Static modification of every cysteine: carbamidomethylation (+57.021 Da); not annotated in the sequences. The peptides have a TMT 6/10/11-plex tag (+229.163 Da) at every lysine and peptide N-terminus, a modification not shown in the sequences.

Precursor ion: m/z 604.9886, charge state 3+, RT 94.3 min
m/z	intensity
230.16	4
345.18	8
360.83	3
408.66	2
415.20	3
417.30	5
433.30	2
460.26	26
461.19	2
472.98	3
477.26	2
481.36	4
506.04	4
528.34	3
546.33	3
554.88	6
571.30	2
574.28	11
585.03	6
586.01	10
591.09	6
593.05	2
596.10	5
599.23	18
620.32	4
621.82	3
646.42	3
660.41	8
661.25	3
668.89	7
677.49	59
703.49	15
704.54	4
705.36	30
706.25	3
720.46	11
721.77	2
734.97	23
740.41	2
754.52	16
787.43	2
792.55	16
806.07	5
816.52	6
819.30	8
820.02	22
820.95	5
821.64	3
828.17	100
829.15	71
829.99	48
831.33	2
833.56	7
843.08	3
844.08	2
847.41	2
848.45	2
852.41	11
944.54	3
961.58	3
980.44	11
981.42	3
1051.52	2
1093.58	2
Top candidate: DDNMFQIGKMR (confidence 0.99)
Theoretical neutral mass: 1811.9428 Da
Intensity explained: 48%
Bond coverage: 9 of 10
Protein match: Activated RNA polymerase II transcriptional coactivator p15 (SUB1, P53999)
Organism: Homo sapiens
Observed mass: 1811.944 Da
Order not fixed by the main ion series: G8-K9
Fragment ions:
mz,ion
345.18,b1
360.83,y4^2
417.30,y5^2
460.26,b2
461.19,b2 iso1
481.36,y6^2
554.88,y7^2
574.28,b3
599.23,parent-H2O^3
620.32,y8^2
646.42,y3-NH3
677.49,y9^2
703.49,y4-NH3
704.54,y4-NH3 iso1
705.36,b4
706.25,b4 iso1
720.46,y4
734.97,y10^2
754.52,b9^2
816.52,y5-NH3
820.02,b10^2
833.56,y5
852.41,b5
944.54,y6-NH3
961.58,y6
980.44,b6
981.42,b6 iso1
1093.58,b7

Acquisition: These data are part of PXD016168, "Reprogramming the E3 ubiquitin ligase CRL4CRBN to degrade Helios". The sample material stems from Homo sapiens. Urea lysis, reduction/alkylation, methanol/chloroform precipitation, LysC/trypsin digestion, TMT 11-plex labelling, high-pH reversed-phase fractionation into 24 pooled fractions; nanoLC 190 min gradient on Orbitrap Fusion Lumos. Sample conditions: run type: fraction series; strain: Jurkat; material: cells; health: T-cell acute lymphoblastic leukemia cell line; time: 4 hours; tmt channels: vehicle (DMSO) x3, ALV1 1 µM, ALV2 1 µM; fraction: 7. The protease used was trypsin. How were the spectra acquired? On Orbitrap Fusion Lumos, using CID. The fragment scans are low resolution (about ±0.5 m/z).